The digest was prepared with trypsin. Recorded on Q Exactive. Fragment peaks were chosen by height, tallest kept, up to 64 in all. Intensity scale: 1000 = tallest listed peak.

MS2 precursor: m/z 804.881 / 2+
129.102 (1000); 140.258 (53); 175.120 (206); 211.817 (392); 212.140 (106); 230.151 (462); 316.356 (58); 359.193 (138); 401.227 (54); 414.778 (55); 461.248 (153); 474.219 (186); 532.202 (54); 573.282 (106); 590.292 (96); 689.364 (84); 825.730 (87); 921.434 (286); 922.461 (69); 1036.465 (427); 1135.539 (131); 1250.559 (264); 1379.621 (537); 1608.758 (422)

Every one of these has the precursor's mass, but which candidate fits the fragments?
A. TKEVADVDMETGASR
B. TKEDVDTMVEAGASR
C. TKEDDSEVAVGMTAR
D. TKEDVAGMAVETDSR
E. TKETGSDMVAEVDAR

Answer: B

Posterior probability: 0.99
Marked peaks: 175.120 = y1, 461.248 = y5, 590.292 = y6, 689.364 = y7, 921.434 = y9, 1036.465 = y10, 1135.539 = y11, 1250.559 = y12, 1379.621 = y13, 230.151 = b2, 359.193 = b3, 474.219 = b4, 573.282 = b5, 212.140 = b2-H2O, 1608.758 = p